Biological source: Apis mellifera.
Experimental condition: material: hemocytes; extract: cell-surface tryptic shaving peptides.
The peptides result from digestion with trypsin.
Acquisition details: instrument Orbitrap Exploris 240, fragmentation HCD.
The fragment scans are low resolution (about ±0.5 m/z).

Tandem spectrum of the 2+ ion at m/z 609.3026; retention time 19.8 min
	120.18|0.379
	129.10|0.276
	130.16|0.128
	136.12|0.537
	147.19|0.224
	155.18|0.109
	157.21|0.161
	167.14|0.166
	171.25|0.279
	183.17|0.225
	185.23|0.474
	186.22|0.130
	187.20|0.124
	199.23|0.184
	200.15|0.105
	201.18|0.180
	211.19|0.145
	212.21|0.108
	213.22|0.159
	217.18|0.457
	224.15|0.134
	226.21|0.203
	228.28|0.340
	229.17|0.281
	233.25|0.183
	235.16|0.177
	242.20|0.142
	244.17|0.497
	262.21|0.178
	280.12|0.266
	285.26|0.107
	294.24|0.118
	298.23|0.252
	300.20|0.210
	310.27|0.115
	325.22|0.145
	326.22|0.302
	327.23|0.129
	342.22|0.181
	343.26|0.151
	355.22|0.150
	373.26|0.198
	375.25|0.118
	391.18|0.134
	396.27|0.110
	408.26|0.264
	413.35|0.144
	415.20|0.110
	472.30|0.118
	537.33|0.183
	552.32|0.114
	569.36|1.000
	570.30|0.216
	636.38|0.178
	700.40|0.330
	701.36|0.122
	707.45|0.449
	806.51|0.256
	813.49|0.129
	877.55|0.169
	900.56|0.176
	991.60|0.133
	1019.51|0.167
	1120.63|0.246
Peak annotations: y(1) +K 147.19 | y(2) +P 244.17 | y(4) +GN 415.20 | y(5) +G 472.30 | y(6) +P 569.36 | y(6)^2 285.26 | y(7) +M 700.40 | y(8) +L 813.49 | y(9) +S 900.56 | y(1)-18 129.10 | y(2)-18 226.21 | y(6)-17 552.32 | b(3)-18 300.20 | y(6) iso1 570.30 | y(7) iso1 701.36
Peptide candidates: {"YGPSLMPGGNPK": "99%"}
Modified residues: none | Chemical formula: C54H84N14O16S | Calculated monoisotopic mass: 1216.5910 Da | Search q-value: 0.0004 | Order not shown by the fragments: Y1-P3, G9-N10